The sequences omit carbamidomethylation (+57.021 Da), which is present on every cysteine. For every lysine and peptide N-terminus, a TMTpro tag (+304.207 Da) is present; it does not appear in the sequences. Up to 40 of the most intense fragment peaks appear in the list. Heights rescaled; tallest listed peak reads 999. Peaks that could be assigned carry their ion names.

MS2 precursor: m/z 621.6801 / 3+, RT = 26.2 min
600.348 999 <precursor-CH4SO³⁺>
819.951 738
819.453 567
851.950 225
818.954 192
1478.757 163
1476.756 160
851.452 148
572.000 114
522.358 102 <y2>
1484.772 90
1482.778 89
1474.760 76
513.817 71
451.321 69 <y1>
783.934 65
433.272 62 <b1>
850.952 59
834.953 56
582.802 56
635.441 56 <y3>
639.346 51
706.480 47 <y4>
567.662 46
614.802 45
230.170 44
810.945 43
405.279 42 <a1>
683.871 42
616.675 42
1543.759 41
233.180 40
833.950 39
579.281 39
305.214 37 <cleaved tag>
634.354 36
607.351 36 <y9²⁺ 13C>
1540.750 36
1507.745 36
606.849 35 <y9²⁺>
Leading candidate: QAM[Oxidation]GEQAVALAK with a sodium ion in place of a proton (+21.982 Da) (unlocalised)
Match confidence: weak, 40%
Neutral mass: 1862.018 Da

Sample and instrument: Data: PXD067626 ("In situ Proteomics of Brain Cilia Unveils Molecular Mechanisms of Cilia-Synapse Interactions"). The analysed material came from Mus musculus. The sample: extract: streptavidin-enriched biotinylated proteins; fraction: fraction 5. Enzyme: trypsin. Dissociation method: HCD.